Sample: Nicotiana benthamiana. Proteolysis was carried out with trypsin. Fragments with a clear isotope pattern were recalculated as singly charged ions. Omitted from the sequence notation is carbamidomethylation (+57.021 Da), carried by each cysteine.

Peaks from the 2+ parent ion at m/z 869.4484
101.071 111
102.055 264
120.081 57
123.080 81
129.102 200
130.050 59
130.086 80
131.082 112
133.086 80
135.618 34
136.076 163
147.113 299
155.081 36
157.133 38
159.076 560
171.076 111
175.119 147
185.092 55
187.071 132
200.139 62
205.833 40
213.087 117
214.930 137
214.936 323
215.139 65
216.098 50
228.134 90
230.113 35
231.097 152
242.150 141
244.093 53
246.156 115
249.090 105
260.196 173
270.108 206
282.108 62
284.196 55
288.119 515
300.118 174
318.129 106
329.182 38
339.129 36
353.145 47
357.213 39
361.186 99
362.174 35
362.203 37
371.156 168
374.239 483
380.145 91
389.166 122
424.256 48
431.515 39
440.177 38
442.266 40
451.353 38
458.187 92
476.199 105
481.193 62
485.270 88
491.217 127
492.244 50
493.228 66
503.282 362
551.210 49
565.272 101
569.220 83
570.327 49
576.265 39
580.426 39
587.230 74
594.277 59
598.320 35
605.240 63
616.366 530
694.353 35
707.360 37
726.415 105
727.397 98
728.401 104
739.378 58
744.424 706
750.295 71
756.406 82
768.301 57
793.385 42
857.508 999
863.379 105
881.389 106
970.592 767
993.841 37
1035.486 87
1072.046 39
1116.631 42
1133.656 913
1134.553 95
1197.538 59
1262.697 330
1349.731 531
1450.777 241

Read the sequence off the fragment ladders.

Precursor m/z 869.4484 at 2+ works out to 1736.882 Da neutral mass.

y ladder, starting at 19.018 for water plus a proton, read from the C-terminus:
y1 147.113: +128.095 = K
y2 260.196: +113.083 = L/I
y3 374.239: +114.043 = N
y4 503.282: +129.043 = E
y5 616.366: +113.084 = L/I
y6 744.424: +128.058 = Q
y7 857.508: +113.084 = L/I
y8 970.592: +113.084 = L/I
y9 1133.656: +163.064 = Y
y10 1262.697: +129.041 = E
y11 1349.731: +87.034 = S
y12 1450.777: +101.046 = T
Gap from the last y ion to MH+: 287.11 = a gap that may be T + W (this step gives no order)

b series, reading in from the N-terminus, initial value a proton (1.007):
b2 159.076: +158.069 = a gap that may be A + S, or G + T (this step gives no order)
b3 288.119: +129.043 = E
b4 389.166: +101.047 = T
b5 476.199: +87.033 = S
b6 605.240: +129.041 = E
b7 768.301: +163.061 = Y
b8 881.389: +113.088 = L/I

Partial sequence: <158.069>ETSEYLLQLENLK. L stands for leucine or isoleucine, which have the same mass.

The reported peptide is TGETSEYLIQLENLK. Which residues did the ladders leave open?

- TG: calculated 158.069, observed 158.069
Peptide mass: 1736.883 Da (calculated).

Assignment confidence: near certain, 99%
Annotation:
immonium Q	101.07
immonium E	102.06
y1-H2O+	129.10
y1-NH3+	130.09
a2+	131.08
immonium Y	136.08
y1+	147.11
b2+	159.08
int GE	187.07
int NL-CO	200.14
int ET-H2O	213.09
int EN-CO	216.10
int NL	228.13
int ET	231.10
int IQ	242.15
int EN	244.09
y2+	260.20
b3-H2O+	270.11
b3+	288.12
int ETS-H2O	300.12
int ETS	318.13
y3-NH3+	357.21
b4-H2O+	371.16
y3+	374.24
int SEY	380.15
b4+	389.17
b5-H2O+	458.19
b5+	476.20
int TSEY	481.19
y4-H2O+	485.27
int SEYL	493.23
y4+	503.28
b6-H2O+	587.23
b6+	605.24
y5+	616.37
y6-H2O+	726.42
y6-NH3+	727.40
y6+	744.42
b7-H2O+	750.30
b7+	768.30
y7+	857.51
b8-H2O+	863.38
b8+	881.39
y8+	970.59
y9-NH3+	1116.63
y9+	1133.66
y10+	1262.70
y11+	1349.73
y12+	1450.78